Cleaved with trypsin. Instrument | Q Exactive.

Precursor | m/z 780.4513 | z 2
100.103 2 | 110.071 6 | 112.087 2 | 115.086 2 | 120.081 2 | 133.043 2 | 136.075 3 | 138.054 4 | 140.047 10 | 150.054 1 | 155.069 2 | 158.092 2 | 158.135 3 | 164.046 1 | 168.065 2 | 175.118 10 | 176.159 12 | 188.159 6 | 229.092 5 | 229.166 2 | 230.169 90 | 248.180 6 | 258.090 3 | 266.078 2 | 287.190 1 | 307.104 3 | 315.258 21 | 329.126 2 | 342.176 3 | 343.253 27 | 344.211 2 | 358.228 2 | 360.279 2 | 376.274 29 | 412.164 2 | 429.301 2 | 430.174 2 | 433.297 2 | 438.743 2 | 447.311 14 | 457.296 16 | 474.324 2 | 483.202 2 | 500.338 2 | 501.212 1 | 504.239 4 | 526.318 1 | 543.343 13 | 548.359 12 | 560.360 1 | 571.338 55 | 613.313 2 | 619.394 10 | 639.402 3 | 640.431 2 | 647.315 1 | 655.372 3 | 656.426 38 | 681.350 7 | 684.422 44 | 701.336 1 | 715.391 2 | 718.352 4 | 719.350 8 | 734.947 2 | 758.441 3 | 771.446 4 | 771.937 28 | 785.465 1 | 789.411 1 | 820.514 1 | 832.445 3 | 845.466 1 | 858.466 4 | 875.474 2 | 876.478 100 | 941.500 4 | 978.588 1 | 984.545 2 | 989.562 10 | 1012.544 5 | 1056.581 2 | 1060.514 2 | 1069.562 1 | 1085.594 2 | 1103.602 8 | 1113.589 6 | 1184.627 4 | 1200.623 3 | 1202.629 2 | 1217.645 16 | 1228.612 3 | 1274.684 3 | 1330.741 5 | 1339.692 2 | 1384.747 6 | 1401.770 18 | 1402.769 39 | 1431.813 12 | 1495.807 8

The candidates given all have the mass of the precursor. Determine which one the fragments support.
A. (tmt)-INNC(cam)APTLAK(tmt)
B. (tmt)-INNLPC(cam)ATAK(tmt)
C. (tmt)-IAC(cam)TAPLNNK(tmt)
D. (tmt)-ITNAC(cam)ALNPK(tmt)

The answer is (tmt)-INNLPC(cam)ATAK(tmt), option B. Matched b and y ions: 10 for A, 17 for B, 4 for C and 5 for D.

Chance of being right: 99%
Annotation: 133.04: immonium C(cam); 229.09: int. NN; 230.17: whole tag; 258.09: int. PC(cam); 315.26: a1+; 329.13: int. PC(cam)A; 342.18: int. NNL; 343.25: b1+; 376.27: y1+; 429.30: a2+; 430.17: int. PC(cam)AT; 438.74: y6++; 447.31: y2+; 457.30: b2+; 501.21: int. PC(cam)ATA; 543.34: a3+; 548.36: y3+; 571.34: b3+; 619.39: y4+; 656.43: a4+; 684.42: b4+; 771.45: precursor-H2O++; 771.94: precursor-NH3++; 858.47: y6-H2O+; 876.48: y6+; 941.50: b6+; 984.55: a7+; 989.56: y7+; 1012.54: b7+; 1085.59: y8-H2O+; 1103.60: y8+; 1113.59: b8+; 1184.63: b9+; 1200.62: y9-NH3+; 1217.65: y9+